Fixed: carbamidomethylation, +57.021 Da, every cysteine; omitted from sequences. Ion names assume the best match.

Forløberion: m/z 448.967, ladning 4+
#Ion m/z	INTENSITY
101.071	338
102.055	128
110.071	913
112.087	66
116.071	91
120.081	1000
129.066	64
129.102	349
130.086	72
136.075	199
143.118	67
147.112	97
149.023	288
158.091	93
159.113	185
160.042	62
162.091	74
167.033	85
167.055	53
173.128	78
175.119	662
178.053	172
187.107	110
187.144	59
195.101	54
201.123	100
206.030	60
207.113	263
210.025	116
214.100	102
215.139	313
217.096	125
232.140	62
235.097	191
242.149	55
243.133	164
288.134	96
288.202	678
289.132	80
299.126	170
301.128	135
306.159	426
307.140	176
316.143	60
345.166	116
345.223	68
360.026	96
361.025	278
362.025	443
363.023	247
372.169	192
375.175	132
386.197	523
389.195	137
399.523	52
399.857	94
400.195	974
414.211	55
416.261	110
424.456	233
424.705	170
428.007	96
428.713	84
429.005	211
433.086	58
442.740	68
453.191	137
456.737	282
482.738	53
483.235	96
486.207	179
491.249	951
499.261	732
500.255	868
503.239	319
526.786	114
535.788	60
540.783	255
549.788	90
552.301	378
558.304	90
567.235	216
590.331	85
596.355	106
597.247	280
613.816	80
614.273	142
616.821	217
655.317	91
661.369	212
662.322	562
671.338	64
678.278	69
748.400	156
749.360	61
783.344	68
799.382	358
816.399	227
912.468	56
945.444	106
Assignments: 175.119 y1 +R | 306.159 y2 +M | 453.191 y3 +M[+15.9949] | 567.235 y4 +N | 499.261 b4 | 662.322 b5 +Y | 799.382 b6 +H | 400.195 b6^2 | 912.468 b7 +I | 456.737 b7^2 | 500.255 b8^2 +S | 549.788 b9^2 +V | 613.816 b10^2 +Q | 158.091 y1-17 | 289.132 y2-17 | 389.195 y3-64 | 503.239 y4-64 | 491.249 b8-18^2 | 540.783 b9-18^2 | 414.211 int(YHI) | 101.071 immonium Q | 110.071 immonium H | 112.087 immonium R-17 | 136.075 immonium Y
Top candidate: NRLDYHISVQNM[+15.9949]MR
Assignment confidence: 0.95
Modified residues: oxidation on M12
Chemical formula: C74H121N25O23S2
Monoisotopic mass: 1791.8509 Da
Bonds covered: 10 of 13
Order not shown by the fragments: N1-D4

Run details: Species in the dataset: Homo sapiens and Mus musculus. Digested with trypsin. MS instrument: Q Exactive.